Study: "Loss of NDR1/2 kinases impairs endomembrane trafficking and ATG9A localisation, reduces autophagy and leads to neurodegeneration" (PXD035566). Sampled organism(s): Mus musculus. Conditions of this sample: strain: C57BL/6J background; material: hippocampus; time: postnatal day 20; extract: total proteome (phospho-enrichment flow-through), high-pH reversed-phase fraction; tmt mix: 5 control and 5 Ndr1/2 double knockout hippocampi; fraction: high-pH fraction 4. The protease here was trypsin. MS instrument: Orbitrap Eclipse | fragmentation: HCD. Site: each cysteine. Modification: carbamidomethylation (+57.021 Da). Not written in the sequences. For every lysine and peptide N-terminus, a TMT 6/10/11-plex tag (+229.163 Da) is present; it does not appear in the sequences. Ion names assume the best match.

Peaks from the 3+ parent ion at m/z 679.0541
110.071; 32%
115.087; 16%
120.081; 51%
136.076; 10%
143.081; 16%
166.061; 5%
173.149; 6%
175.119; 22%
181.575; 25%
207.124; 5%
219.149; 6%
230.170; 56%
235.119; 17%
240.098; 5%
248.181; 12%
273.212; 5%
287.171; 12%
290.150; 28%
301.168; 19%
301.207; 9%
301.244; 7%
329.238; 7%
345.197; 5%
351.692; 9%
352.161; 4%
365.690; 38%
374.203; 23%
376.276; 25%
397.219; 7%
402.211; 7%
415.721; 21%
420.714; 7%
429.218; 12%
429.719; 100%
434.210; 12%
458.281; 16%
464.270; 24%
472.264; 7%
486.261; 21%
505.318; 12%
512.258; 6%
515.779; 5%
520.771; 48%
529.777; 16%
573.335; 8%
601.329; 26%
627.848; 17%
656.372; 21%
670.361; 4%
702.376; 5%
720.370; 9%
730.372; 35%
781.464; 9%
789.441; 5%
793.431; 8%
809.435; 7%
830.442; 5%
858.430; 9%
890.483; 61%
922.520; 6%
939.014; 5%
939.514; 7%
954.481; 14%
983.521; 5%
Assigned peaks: 376.276 is y1 +K, 505.318 is y2 +E, 781.464 is y4 +YI, 983.521 is y6 +SD, 789.441 is y11++, 329.238 is b1 +V, 458.281 is b2 +E, 670.361 is b4 +PD, 627.848 is b9++, 830.442 is b12++ +YIE, 809.435 is b5-NH3, 922.520 is b6-NH3, 301.244 is a1, 136.076 is Imm-Y, 230.170 is whole tag
Assignment: VEPDRLLSDYIEK
Match probability: 90%
Alternative assignments: none
Molecular formula: C86[13C]8H153N19[15N]2O28
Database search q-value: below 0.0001
Source protein: Cerebral cavernous malformations protein 2 homolog (Ccm2, Q8K2Y9)
Measured neutral mass: 2034.140 Da
Residues the ladder does not order: P3-D4, R5-L7, S8-D9, Y10-I11